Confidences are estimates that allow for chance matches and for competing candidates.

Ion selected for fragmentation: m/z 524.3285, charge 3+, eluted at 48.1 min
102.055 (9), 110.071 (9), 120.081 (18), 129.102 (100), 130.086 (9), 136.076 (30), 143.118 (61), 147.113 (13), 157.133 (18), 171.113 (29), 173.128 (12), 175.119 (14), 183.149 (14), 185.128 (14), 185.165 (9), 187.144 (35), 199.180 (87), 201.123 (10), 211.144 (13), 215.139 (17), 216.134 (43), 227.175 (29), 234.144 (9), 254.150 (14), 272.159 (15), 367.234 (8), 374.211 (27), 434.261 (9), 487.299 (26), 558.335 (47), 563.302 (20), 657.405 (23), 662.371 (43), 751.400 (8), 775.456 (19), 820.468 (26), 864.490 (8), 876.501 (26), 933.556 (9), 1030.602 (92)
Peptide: IIVSKPLYVALAQR (prob. 99%)
Formula: C74H127N19O18
Precursor mass error: +1.9 ppm
Explained intensity: 59%
Bonds covered: 9 of 13
Explained peaks:
1030.60	y9
199.18	a2
143.12	internal-VA-CO
558.34	y5
216.13	internal-SK
136.08	imm(Y)
227.18	b2
171.11	internal-VA
374.21	y3
487.30	y4
820.47	y7
657.41	y6
157.13	internal-AL-CO
185.13	internal-AL
175.12	y1
183.15	internal-PL-CO
211.14	internal-PL
933.56	y8

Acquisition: Sample details: organism: Halichondria panicea; material: dissociated sponge cells. Proteins were cut into peptides with trypsin. Instrument: Q Exactive Plus, HCD.